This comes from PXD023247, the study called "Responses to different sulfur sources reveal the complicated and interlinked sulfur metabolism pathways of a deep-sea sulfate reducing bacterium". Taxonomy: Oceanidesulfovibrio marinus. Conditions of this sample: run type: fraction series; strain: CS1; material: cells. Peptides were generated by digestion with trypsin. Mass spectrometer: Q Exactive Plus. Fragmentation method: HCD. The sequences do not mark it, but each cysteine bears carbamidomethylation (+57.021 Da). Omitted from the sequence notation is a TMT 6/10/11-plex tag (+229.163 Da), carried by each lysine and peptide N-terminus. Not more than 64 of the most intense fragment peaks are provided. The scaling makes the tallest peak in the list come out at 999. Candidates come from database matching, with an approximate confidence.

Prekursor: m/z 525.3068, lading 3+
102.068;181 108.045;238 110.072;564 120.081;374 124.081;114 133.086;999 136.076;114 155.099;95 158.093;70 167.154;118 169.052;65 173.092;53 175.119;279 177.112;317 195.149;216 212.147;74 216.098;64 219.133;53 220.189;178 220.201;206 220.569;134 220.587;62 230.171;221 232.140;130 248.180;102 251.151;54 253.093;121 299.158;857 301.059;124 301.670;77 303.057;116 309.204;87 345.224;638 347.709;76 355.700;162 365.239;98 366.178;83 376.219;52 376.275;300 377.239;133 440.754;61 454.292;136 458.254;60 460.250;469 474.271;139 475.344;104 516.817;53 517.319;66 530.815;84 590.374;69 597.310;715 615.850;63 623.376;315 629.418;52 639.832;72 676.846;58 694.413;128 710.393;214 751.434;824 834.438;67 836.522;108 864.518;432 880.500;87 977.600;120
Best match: FFVAGLIHDIGR
Confidence in the match: 0.50
Close rivals: FFVAGLLHDIGR (prob. 0.50)
Leucine and isoleucine cannot be told apart here.
Measured neutral mass: 1572.899 Da
Explained peaks for the leading candidate: {"y(5)++": 299.158, "b(5)": 751.434, "y(5)": 597.310, "y(3)": 345.224, "H immonium": 110.072, "y(4)": 460.250, "b(6)": 864.518, "F immonium": 120.081, "b(3)": 623.376, "y(1)": 175.119, "cleaved tag": 230.171, "y(6)": 710.393, "y(6)++": 355.700, "b(1)": 377.239, "y(2)": 232.140, "b(4)": 694.413, "internal HD": 253.093, "b(7)": 977.600, "a(6)": 836.522, "y(8)": 880.500, "internal IHD": 366.178, "y(1)-NH3": 158.093, "y(8)++": 440.754, "internal IH": 251.151}